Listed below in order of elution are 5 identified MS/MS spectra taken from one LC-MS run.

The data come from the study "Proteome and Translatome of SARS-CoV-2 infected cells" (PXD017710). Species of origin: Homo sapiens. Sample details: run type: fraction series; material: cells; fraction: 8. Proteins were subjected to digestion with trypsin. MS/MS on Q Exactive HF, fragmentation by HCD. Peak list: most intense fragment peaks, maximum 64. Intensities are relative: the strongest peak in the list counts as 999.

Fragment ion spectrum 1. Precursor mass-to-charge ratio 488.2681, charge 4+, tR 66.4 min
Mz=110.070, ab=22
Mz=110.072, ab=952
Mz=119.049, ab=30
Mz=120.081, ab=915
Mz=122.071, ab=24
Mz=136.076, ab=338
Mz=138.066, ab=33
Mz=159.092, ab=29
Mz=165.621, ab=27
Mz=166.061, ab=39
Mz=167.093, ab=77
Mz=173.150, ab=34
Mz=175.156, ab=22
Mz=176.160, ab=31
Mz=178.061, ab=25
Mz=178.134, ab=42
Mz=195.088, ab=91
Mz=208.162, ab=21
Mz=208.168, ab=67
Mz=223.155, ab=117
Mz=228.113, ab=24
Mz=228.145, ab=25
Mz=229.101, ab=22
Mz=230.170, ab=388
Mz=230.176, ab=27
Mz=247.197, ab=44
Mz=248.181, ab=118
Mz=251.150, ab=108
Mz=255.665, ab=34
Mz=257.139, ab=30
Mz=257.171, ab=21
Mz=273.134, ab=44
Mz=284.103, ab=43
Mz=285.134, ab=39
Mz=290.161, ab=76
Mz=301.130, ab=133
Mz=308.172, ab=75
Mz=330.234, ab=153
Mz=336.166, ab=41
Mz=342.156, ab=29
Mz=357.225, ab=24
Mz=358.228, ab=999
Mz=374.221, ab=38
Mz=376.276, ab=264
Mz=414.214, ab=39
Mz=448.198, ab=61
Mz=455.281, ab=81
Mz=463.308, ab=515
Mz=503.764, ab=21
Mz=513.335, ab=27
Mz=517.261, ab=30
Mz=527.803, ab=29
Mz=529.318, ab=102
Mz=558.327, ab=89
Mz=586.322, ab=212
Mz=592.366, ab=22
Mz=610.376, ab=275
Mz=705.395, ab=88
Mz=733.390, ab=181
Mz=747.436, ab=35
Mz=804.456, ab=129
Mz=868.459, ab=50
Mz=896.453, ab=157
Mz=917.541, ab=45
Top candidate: [TMT6plex]-QPMFYHLGHFSK[TMT6plex] (prob. 0.99)
Mods: a TMT 6/10/11-plex tag on the N-terminus and a TMT 6/10/11-plex tag on K12
Ion assignments:
Mz=110.070, ab=22, assignment=none
Mz=110.072, ab=952, assignment=H immonium
Mz=119.049, ab=30, assignment=none
Mz=120.081, ab=915, assignment=F immonium
Mz=122.071, ab=24, assignment=none
Mz=136.076, ab=338, assignment=Y immonium
Mz=138.066, ab=33, assignment=none
Mz=159.092, ab=29, assignment=none
Mz=165.621, ab=27, assignment=none
Mz=166.061, ab=39, assignment=none
Mz=167.093, ab=77, assignment=internal-GH-28
Mz=173.150, ab=34, assignment=none
Mz=175.156, ab=22, assignment=none
Mz=176.160, ab=31, assignment=none
Mz=178.061, ab=25, assignment=none
Mz=178.134, ab=42, assignment=none
Mz=195.088, ab=91, assignment=internal-GH
Mz=208.162, ab=21, assignment=none
Mz=208.168, ab=67, assignment=none
Mz=223.155, ab=117, assignment=y2-18^2
Mz=228.113, ab=24, assignment=none
Mz=228.145, ab=25, assignment=none
Mz=229.101, ab=22, assignment=internal-PM
Mz=230.170, ab=388, assignment=intact tag
Mz=230.176, ab=27, assignment=none
Mz=247.197, ab=44, assignment=none
Mz=248.181, ab=118, assignment=none
Mz=251.150, ab=108, assignment=internal-HL
Mz=255.665, ab=34, assignment=none
Mz=257.139, ab=30, assignment=internal-HF-28
Mz=257.171, ab=21, assignment=none
Mz=273.134, ab=44, assignment=internal-YH-28
Mz=284.103, ab=43, assignment=none
Mz=285.134, ab=39, assignment=internal-HF
Mz=290.161, ab=76, assignment=none
Mz=301.130, ab=133, assignment=internal-YH
Mz=308.172, ab=75, assignment=internal-HLG
Mz=330.234, ab=153, assignment=a1
Mz=336.166, ab=41, assignment=none
Mz=342.156, ab=29, assignment=internal-GHF
Mz=357.225, ab=24, assignment=none
Mz=358.228, ab=999, assignment=b1
Mz=374.221, ab=38, assignment=y4^2
Mz=376.276, ab=264, assignment=y1
Mz=414.214, ab=39, assignment=internal-YHL
Mz=448.198, ab=61, assignment=internal-FYH
Mz=455.281, ab=81, assignment=b2
Mz=463.308, ab=515, assignment=y2
Mz=503.764, ab=21, assignment=none
Mz=513.335, ab=27, assignment=none
Mz=517.261, ab=30, assignment=b6^2
Mz=527.803, ab=29, assignment=y7^2
Mz=529.318, ab=102, assignment=none
Mz=558.327, ab=89, assignment=a3
Mz=586.322, ab=212, assignment=b3
Mz=592.366, ab=22, assignment=y3-18
Mz=610.376, ab=275, assignment=y3
Mz=705.395, ab=88, assignment=a4
Mz=733.390, ab=181, assignment=b4
Mz=747.436, ab=35, assignment=y4
Mz=804.456, ab=129, assignment=y5
Mz=868.459, ab=50, assignment=a5
Mz=896.453, ab=157, assignment=b5
Mz=917.541, ab=45, assignment=y6

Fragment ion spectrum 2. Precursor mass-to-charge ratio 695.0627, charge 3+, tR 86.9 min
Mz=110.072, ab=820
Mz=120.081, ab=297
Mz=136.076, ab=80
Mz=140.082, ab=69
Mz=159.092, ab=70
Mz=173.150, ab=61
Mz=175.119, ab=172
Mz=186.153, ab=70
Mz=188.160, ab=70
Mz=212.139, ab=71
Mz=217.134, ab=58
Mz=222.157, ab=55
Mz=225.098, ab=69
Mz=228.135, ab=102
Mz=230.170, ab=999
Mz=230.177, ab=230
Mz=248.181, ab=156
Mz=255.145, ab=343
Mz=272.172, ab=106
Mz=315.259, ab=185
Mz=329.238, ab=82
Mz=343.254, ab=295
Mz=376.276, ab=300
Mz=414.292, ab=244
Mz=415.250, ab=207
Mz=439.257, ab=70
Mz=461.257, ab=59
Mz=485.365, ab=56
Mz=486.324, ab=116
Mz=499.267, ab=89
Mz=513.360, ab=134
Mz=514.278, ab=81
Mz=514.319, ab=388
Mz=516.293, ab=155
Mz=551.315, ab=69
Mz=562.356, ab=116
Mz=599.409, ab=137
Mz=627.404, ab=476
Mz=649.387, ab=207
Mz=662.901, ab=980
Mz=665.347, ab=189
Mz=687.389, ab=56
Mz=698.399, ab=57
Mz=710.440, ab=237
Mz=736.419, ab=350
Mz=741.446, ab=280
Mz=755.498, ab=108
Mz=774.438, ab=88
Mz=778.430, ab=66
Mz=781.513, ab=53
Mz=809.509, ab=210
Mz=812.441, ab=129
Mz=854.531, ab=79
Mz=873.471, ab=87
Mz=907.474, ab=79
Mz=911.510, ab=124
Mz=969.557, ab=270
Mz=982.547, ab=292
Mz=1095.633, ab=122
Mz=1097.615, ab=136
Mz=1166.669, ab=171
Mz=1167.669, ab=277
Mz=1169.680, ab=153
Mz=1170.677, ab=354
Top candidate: [TMT6plex]-GQVINLDQLHSSWK[TMT6plex] (prob. 0.99)
Mods: a TMT 6/10/11-plex tag on the N-terminus and a TMT 6/10/11-plex tag on K14
Ion assignments:
Mz=110.072, ab=820, assignment=H immonium
Mz=120.081, ab=297, assignment=none
Mz=136.076, ab=80, assignment=none
Mz=140.082, ab=69, assignment=none
Mz=159.092, ab=70, assignment=W immonium
Mz=173.150, ab=61, assignment=none
Mz=175.119, ab=172, assignment=none
Mz=186.153, ab=70, assignment=none
Mz=188.160, ab=70, assignment=none
Mz=212.139, ab=71, assignment=none
Mz=217.134, ab=58, assignment=none
Mz=222.157, ab=55, assignment=none
Mz=225.098, ab=69, assignment=none
Mz=228.135, ab=102, assignment=none
Mz=230.170, ab=999, assignment=intact tag
Mz=230.177, ab=230, assignment=none
Mz=248.181, ab=156, assignment=none
Mz=255.145, ab=343, assignment=none
Mz=272.172, ab=106, assignment=none
Mz=315.259, ab=185, assignment=none
Mz=329.238, ab=82, assignment=none
Mz=343.254, ab=295, assignment=none
Mz=376.276, ab=300, assignment=y1
Mz=414.292, ab=244, assignment=none
Mz=415.250, ab=207, assignment=b2
Mz=439.257, ab=70, assignment=none
Mz=461.257, ab=59, assignment=none
Mz=485.365, ab=56, assignment=none
Mz=486.324, ab=116, assignment=a3
Mz=499.267, ab=89, assignment=none
Mz=513.360, ab=134, assignment=none
Mz=514.278, ab=81, assignment=none
Mz=514.319, ab=388, assignment=b3
Mz=516.293, ab=155, assignment=none
Mz=551.315, ab=69, assignment=none
Mz=562.356, ab=116, assignment=y2
Mz=599.409, ab=137, assignment=a4
Mz=627.404, ab=476, assignment=b4
Mz=649.387, ab=207, assignment=y3
Mz=662.901, ab=980, assignment=none
Mz=665.347, ab=189, assignment=none
Mz=687.389, ab=56, assignment=none
Mz=698.399, ab=57, assignment=none
Mz=710.440, ab=237, assignment=none
Mz=736.419, ab=350, assignment=y4
Mz=741.446, ab=280, assignment=b5
Mz=755.498, ab=108, assignment=none
Mz=774.438, ab=88, assignment=none
Mz=778.430, ab=66, assignment=none
Mz=781.513, ab=53, assignment=none
Mz=809.509, ab=210, assignment=none
Mz=812.441, ab=129, assignment=none
Mz=854.531, ab=79, assignment=b6
Mz=873.471, ab=87, assignment=y5
Mz=907.474, ab=79, assignment=none
Mz=911.510, ab=124, assignment=none
Mz=969.557, ab=270, assignment=b7
Mz=982.547, ab=292, assignment=none
Mz=1095.633, ab=122, assignment=none
Mz=1097.615, ab=136, assignment=b8
Mz=1166.669, ab=171, assignment=none
Mz=1167.669, ab=277, assignment=none
Mz=1169.680, ab=153, assignment=none
Mz=1170.677, ab=354, assignment=none
Probably mixed in: [TMT6plex]-SSGFGLEFNSFQHQLR/3 at m/z 695.02, with y1 175.12, b3 461.26, b5 665.35, b6 778.43, b7 907.47

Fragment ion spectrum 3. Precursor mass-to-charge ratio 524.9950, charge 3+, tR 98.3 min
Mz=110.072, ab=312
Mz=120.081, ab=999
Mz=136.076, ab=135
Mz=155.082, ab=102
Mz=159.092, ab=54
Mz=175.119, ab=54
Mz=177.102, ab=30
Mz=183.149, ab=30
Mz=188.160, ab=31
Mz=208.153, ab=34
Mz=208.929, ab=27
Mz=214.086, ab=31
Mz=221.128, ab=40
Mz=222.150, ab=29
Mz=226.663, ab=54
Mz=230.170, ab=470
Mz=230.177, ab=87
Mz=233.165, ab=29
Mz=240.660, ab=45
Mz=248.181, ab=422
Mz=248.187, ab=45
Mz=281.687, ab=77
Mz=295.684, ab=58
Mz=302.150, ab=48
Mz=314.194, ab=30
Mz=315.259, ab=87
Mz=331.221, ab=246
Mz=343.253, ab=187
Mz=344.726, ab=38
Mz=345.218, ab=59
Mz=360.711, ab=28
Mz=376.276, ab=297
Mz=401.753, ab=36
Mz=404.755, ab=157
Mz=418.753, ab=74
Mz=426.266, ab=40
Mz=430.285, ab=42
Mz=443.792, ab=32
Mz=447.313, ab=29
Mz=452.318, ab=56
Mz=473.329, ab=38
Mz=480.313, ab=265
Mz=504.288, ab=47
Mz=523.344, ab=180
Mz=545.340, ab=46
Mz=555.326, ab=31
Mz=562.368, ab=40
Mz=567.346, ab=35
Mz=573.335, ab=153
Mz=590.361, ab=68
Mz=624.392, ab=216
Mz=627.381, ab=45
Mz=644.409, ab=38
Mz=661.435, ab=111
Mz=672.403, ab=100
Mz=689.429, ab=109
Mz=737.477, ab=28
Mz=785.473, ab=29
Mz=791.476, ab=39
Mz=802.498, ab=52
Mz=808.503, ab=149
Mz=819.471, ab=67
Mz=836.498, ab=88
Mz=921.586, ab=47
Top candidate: [TMT6plex]-RGFVFITFK[TMT6plex] (prob. 0.99)
Mods: a TMT 6/10/11-plex tag on the N-terminus and a TMT 6/10/11-plex tag on K9
Ion assignments:
Mz=110.072, ab=312, assignment=none
Mz=120.081, ab=999, assignment=F immonium
Mz=136.076, ab=135, assignment=none
Mz=155.082, ab=102, assignment=none
Mz=159.092, ab=54, assignment=none
Mz=175.119, ab=54, assignment=none
Mz=177.102, ab=30, assignment=none
Mz=183.149, ab=30, assignment=none
Mz=188.160, ab=31, assignment=none
Mz=208.153, ab=34, assignment=none
Mz=208.929, ab=27, assignment=none
Mz=214.086, ab=31, assignment=none
Mz=221.128, ab=40, assignment=none
Mz=222.150, ab=29, assignment=b2^2
Mz=226.663, ab=54, assignment=none
Mz=230.170, ab=470, assignment=intact tag
Mz=230.177, ab=87, assignment=none
Mz=233.165, ab=29, assignment=none
Mz=240.660, ab=45, assignment=none
Mz=248.181, ab=422, assignment=none
Mz=248.187, ab=45, assignment=none
Mz=281.687, ab=77, assignment=none
Mz=295.684, ab=58, assignment=b3^2
Mz=302.150, ab=48, assignment=none
Mz=314.194, ab=30, assignment=none
Mz=315.259, ab=87, assignment=none
Mz=331.221, ab=246, assignment=none
Mz=343.253, ab=187, assignment=none
Mz=344.726, ab=38, assignment=none
Mz=345.218, ab=59, assignment=b4^2
Mz=360.711, ab=28, assignment=none
Mz=376.276, ab=297, assignment=y1
Mz=401.753, ab=36, assignment=none
Mz=404.755, ab=157, assignment=none
Mz=418.753, ab=74, assignment=b5^2
Mz=426.266, ab=40, assignment=b2-17
Mz=430.285, ab=42, assignment=none
Mz=443.792, ab=32, assignment=none
Mz=447.313, ab=29, assignment=none
Mz=452.318, ab=56, assignment=none
Mz=473.329, ab=38, assignment=none
Mz=480.313, ab=265, assignment=none
Mz=504.288, ab=47, assignment=none
Mz=523.344, ab=180, assignment=y2
Mz=545.340, ab=46, assignment=none
Mz=555.326, ab=31, assignment=none
Mz=562.368, ab=40, assignment=a3
Mz=567.346, ab=35, assignment=none
Mz=573.335, ab=153, assignment=b3-17
Mz=590.361, ab=68, assignment=b3
Mz=624.392, ab=216, assignment=y3
Mz=627.381, ab=45, assignment=none
Mz=644.409, ab=38, assignment=none
Mz=661.435, ab=111, assignment=a4
Mz=672.403, ab=100, assignment=b4-17
Mz=689.429, ab=109, assignment=b4
Mz=737.477, ab=28, assignment=y4
Mz=785.473, ab=29, assignment=none
Mz=791.476, ab=39, assignment=none
Mz=802.498, ab=52, assignment=none
Mz=808.503, ab=149, assignment=a5
Mz=819.471, ab=67, assignment=b5-17
Mz=836.498, ab=88, assignment=b5
Mz=921.586, ab=47, assignment=none

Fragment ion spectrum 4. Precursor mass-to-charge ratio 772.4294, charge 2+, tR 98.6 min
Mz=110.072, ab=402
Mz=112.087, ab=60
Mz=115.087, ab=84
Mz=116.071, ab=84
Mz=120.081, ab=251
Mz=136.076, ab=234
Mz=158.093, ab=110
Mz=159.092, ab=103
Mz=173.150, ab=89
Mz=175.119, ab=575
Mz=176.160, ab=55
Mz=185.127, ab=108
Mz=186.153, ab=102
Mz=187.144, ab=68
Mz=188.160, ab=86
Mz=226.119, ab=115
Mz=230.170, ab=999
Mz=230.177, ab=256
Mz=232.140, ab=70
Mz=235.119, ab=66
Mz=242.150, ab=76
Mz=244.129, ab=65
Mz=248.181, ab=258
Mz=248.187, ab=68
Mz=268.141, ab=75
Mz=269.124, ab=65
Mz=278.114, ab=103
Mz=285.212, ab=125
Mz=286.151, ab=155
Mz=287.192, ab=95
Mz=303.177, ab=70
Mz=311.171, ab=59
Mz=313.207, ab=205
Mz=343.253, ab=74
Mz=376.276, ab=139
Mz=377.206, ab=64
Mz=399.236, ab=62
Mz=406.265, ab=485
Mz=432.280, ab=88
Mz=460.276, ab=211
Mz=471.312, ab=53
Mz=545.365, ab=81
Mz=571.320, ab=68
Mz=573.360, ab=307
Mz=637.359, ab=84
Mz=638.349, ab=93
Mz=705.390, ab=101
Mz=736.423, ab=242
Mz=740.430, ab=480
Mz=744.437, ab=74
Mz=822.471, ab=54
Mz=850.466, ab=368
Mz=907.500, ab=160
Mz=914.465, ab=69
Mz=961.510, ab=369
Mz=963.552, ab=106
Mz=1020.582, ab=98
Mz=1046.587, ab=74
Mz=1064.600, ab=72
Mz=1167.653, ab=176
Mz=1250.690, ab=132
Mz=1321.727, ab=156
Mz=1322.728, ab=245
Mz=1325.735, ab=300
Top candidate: [TMT6plex]-M[Oxidation]FLYNLTLQR (prob. 0.99)
Mods: a TMT 6/10/11-plex tag on the N-terminus and oxidation on M1
Ion assignments:
Mz=110.072, ab=402, assignment=none
Mz=112.087, ab=60, assignment=R-17 immonium
Mz=115.087, ab=84, assignment=none
Mz=116.071, ab=84, assignment=none
Mz=120.081, ab=251, assignment=F immonium
Mz=136.076, ab=234, assignment=Y immonium
Mz=158.093, ab=110, assignment=y1-17
Mz=159.092, ab=103, assignment=none
Mz=173.150, ab=89, assignment=none
Mz=175.119, ab=575, assignment=y1
Mz=176.160, ab=55, assignment=none
Mz=185.127, ab=108, assignment=none
Mz=186.153, ab=102, assignment=none
Mz=187.144, ab=68, assignment=none
Mz=188.160, ab=86, assignment=none
Mz=226.119, ab=115, assignment=none
Mz=230.170, ab=999, assignment=intact tag
Mz=230.177, ab=256, assignment=none
Mz=232.140, ab=70, assignment=none
Mz=235.119, ab=66, assignment=none
Mz=242.150, ab=76, assignment=none
Mz=244.129, ab=65, assignment=none
Mz=248.181, ab=258, assignment=none
Mz=248.187, ab=68, assignment=none
Mz=268.141, ab=75, assignment=none
Mz=269.124, ab=65, assignment=none
Mz=278.114, ab=103, assignment=none
Mz=285.212, ab=125, assignment=none
Mz=286.151, ab=155, assignment=y2-17
Mz=287.192, ab=95, assignment=none
Mz=303.177, ab=70, assignment=y2
Mz=311.171, ab=59, assignment=none
Mz=313.207, ab=205, assignment=none
Mz=343.253, ab=74, assignment=none
Mz=376.276, ab=139, assignment=none
Mz=377.206, ab=64, assignment=b1
Mz=399.236, ab=62, assignment=y3-17
Mz=406.265, ab=485, assignment=none
Mz=432.280, ab=88, assignment=none
Mz=460.276, ab=211, assignment=b2-64
Mz=471.312, ab=53, assignment=none
Mz=545.365, ab=81, assignment=none
Mz=571.320, ab=68, assignment=none
Mz=573.360, ab=307, assignment=b3-64
Mz=637.359, ab=84, assignment=b3
Mz=638.349, ab=93, assignment=none
Mz=705.390, ab=101, assignment=none
Mz=736.423, ab=242, assignment=b4-64
Mz=740.430, ab=480, assignment=parent-64^2
Mz=744.437, ab=74, assignment=y6
Mz=822.471, ab=54, assignment=none
Mz=850.466, ab=368, assignment=b5-64
Mz=907.500, ab=160, assignment=y7
Mz=914.465, ab=69, assignment=b5
Mz=961.510, ab=369, assignment=none
Mz=963.552, ab=106, assignment=b6-64
Mz=1020.582, ab=98, assignment=y8
Mz=1046.587, ab=74, assignment=none
Mz=1064.600, ab=72, assignment=b7-64
Mz=1167.653, ab=176, assignment=y9
Mz=1250.690, ab=132, assignment=none
Mz=1321.727, ab=156, assignment=none
Mz=1322.728, ab=245, assignment=none
Mz=1325.735, ab=300, assignment=none

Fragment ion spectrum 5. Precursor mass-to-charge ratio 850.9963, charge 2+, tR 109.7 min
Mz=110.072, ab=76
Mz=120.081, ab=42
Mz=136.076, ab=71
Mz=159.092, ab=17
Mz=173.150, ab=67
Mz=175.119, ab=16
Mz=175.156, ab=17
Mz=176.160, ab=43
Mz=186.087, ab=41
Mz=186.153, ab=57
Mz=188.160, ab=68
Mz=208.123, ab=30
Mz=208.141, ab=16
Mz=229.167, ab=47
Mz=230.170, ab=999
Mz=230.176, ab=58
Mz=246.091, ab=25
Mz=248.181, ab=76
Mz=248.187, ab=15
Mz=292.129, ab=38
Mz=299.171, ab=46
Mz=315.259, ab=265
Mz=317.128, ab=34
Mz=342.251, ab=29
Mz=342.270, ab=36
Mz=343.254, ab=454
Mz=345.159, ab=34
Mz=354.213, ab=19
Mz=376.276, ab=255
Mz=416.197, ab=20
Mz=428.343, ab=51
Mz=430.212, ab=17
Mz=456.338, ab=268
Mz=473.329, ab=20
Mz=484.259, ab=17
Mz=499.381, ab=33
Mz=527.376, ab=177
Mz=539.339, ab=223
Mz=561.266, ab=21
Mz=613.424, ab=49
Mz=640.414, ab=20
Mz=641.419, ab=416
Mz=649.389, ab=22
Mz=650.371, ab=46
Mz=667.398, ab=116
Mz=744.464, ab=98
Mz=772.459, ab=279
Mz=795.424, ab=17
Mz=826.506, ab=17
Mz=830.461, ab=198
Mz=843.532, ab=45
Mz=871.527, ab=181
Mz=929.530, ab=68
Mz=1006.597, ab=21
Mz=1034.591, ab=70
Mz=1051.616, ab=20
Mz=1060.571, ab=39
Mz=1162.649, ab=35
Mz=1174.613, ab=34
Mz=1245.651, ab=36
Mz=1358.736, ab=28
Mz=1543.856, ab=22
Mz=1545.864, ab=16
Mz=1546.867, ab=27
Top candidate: [TMT6plex]-LLANMVYQYK[TMT6plex] (prob. 0.99)
Mods: a TMT 6/10/11-plex tag on the N-terminus and a TMT 6/10/11-plex tag on K10
Ion assignments:
Mz=110.072, ab=76, assignment=none
Mz=120.081, ab=42, assignment=none
Mz=136.076, ab=71, assignment=Y immonium
Mz=159.092, ab=17, assignment=none
Mz=173.150, ab=67, assignment=none
Mz=175.119, ab=16, assignment=none
Mz=175.156, ab=17, assignment=none
Mz=176.160, ab=43, assignment=none
Mz=186.087, ab=41, assignment=internal-AN
Mz=186.153, ab=57, assignment=none
Mz=188.160, ab=68, assignment=none
Mz=208.123, ab=30, assignment=none
Mz=208.141, ab=16, assignment=none
Mz=229.167, ab=47, assignment=none
Mz=230.170, ab=999, assignment=intact tag
Mz=230.176, ab=58, assignment=none
Mz=246.091, ab=25, assignment=internal-NM
Mz=248.181, ab=76, assignment=none
Mz=248.187, ab=15, assignment=none
Mz=292.129, ab=38, assignment=internal-YQ
Mz=299.171, ab=46, assignment=internal-LAN
Mz=315.259, ab=265, assignment=a1
Mz=317.128, ab=34, assignment=internal-ANM
Mz=342.251, ab=29, assignment=none
Mz=342.270, ab=36, assignment=none
Mz=343.254, ab=454, assignment=b1
Mz=345.159, ab=34, assignment=internal-NMV
Mz=354.213, ab=19, assignment=none
Mz=376.276, ab=255, assignment=y1
Mz=416.197, ab=20, assignment=internal-ANMV
Mz=428.343, ab=51, assignment=a2
Mz=430.212, ab=17, assignment=internal-LANM
Mz=456.338, ab=268, assignment=b2
Mz=473.329, ab=20, assignment=none
Mz=484.259, ab=17, assignment=none
Mz=499.381, ab=33, assignment=a3
Mz=527.376, ab=177, assignment=b3
Mz=539.339, ab=223, assignment=y2
Mz=561.266, ab=21, assignment=none
Mz=613.424, ab=49, assignment=a4
Mz=640.414, ab=20, assignment=none
Mz=641.419, ab=416, assignment=b4
Mz=649.389, ab=22, assignment=y3-18
Mz=650.371, ab=46, assignment=y3-17
Mz=667.398, ab=116, assignment=y3
Mz=744.464, ab=98, assignment=a5
Mz=772.459, ab=279, assignment=b5
Mz=795.424, ab=17, assignment=none
Mz=826.506, ab=17, assignment=none
Mz=830.461, ab=198, assignment=y4
Mz=843.532, ab=45, assignment=a6
Mz=871.527, ab=181, assignment=b6
Mz=929.530, ab=68, assignment=y5
Mz=1006.597, ab=21, assignment=a7
Mz=1034.591, ab=70, assignment=b7
Mz=1051.616, ab=20, assignment=none
Mz=1060.571, ab=39, assignment=y6
Mz=1162.649, ab=35, assignment=b8
Mz=1174.613, ab=34, assignment=y7
Mz=1245.651, ab=36, assignment=y8
Mz=1358.736, ab=28, assignment=y9
Mz=1543.856, ab=22, assignment=none
Mz=1545.864, ab=16, assignment=none
Mz=1546.867, ab=27, assignment=none